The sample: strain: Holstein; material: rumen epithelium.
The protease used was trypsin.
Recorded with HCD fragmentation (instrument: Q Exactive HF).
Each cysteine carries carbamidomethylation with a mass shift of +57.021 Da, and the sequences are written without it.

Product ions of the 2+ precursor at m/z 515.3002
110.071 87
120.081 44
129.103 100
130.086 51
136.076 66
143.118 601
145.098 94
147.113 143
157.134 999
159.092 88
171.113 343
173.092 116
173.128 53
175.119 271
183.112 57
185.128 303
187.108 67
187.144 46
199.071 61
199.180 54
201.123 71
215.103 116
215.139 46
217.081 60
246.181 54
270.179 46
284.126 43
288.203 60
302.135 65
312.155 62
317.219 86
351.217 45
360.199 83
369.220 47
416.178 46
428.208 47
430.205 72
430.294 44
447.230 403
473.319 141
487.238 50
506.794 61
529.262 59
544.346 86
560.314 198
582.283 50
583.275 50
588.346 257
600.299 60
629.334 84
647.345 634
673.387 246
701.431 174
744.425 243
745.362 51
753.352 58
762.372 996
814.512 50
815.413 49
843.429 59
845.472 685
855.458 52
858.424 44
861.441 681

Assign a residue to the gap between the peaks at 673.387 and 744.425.
Difference 71.038, in line with alanine (A) (residue mass 71.037).

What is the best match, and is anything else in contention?
  AITAENLAVK (99%)

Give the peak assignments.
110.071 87 n/a
120.081 44 n/a
129.103 100 y1-H2O
130.086 51 y1-NH3
136.076 66 n/a
143.118 601 n/a
145.098 94 n/a
147.113 143 y1
157.134 999 a2
159.092 88 n/a
171.113 343 n/a
173.092 116 n/a
173.128 53 n/a
175.119 271 n/a
183.112 57 n/a
185.128 303 b2
187.108 67 n/a
187.144 46 n/a
199.071 61 n/a
199.180 54 n/a
201.123 71 n/a
215.103 116 n/a
215.139 46 n/a
217.081 60 n/a
246.181 54 y2
270.179 46 n/a
284.126 43 int(TAE-H2O)
288.203 60 n/a
302.135 65 int(TAE)
312.155 62 n/a
317.219 86 y3
351.217 45 n/a
360.199 83 n/a
369.220 47 n/a
416.178 46 int(TAEN)
428.208 47 n/a
430.205 72 n/a
430.294 44 n/a
447.230 403 n/a
473.319 141 n/a
487.238 50 n/a
506.794 61 n/a
529.262 59 n/a
544.346 86 y5
560.314 198 n/a
582.283 50 b6-H2O
583.275 50 b6-NH3
588.346 257 n/a
600.299 60 b6
629.334 84 n/a
647.345 634 n/a
673.387 246 y6
701.431 174 n/a
744.425 243 y7
745.362 51 n/a
753.352 58 n/a
762.372 996 n/a
814.512 50 n/a
815.413 49 n/a
843.429 59 n/a
845.472 685 y8
855.458 52 n/a
858.424 44 n/a
861.441 681 n/a

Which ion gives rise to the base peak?
The ion observed at m/z 157.134 is a2. It represents the first 2 residues (AI), charge 1+, minus CO.

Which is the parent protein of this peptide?
3-ketoacyl-CoA thiolase, mitochondrial (ACAA2, Q3T0R7), residues 162 to 171.

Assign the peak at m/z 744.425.
For m/z 744.425, the assignment is y7: the last 7 residues (AENLAVK), charge 1+.